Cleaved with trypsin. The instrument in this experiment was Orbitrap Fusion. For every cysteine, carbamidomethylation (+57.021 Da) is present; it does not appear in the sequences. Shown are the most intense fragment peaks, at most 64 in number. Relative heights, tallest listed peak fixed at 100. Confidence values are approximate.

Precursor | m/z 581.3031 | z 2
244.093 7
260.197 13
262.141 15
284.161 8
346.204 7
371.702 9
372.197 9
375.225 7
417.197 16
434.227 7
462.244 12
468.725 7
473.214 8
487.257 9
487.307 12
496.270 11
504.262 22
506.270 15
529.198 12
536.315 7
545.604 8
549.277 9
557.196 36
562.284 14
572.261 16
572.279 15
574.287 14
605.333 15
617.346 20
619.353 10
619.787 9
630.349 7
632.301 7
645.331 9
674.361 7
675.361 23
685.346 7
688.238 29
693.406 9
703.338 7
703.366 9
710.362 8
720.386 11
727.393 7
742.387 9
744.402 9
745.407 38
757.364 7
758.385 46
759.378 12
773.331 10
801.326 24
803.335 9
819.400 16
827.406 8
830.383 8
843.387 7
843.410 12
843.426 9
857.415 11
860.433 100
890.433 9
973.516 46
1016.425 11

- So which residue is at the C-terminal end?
  K, that is, lysine.

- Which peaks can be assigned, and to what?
  260.197 [y2], 375.225 [y3], 504.262 [y4], 617.346 [y5], 745.407 [y6], 860.433 [y7], 973.516 [y8], 487.257 [y8 2+], 417.197 [b4], 727.393 [y6-H2O], 843.410 [y7-NH3], 284.161 [b3-H2O]

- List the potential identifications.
  STLDQIEDIK (99%)

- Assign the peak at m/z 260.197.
  At m/z 260.197: y2, corresponding to the last 2 residues (IK), charge 1+.

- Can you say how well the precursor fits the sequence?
  Calculated m/z 581.3035 implies an error of -0.7 ppm.

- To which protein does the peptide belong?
  Beta-carotene 15,15'-monooxygenase (BB050_02874, A0AAC9D3T1, Flavobacterium anhuiense), residues 3 to 12.

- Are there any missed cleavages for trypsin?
  No site was missed.